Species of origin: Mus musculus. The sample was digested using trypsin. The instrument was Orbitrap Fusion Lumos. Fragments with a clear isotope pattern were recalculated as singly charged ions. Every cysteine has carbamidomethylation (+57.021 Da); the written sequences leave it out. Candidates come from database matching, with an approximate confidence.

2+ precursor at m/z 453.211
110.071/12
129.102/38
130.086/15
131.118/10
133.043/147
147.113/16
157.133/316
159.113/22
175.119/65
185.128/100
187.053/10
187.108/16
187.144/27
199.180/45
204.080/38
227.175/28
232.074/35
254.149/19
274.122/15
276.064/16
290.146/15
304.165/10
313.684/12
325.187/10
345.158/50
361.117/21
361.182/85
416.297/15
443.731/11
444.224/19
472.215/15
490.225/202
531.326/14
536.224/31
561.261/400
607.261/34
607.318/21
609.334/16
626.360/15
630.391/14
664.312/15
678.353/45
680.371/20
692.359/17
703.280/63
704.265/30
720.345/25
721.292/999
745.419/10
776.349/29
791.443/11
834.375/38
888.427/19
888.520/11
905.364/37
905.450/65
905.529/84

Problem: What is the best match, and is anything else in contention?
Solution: ALCAEADR
Probability: 0.99

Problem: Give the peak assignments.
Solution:
imm(C(cam)): 133.043
a2: 157.133
y1: 175.119
b2: 185.128
CA-CO internal: 204.080
CA internal: 232.074
LC internal: 274.122
y2: 290.146
b3: 345.158
CAE internal: 361.117
y3: 361.182
y4-H2O: 472.215
y4: 490.225
y5: 561.261
y6-H2O: 703.280
y6-NH3: 704.265
y6: 721.292
y7: 834.375

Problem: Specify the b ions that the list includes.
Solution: b2 and b3.

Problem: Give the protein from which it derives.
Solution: Spectrin alpha chain, non-erythrocytic 1 (Sptan1, P16546), residues 313 to 320.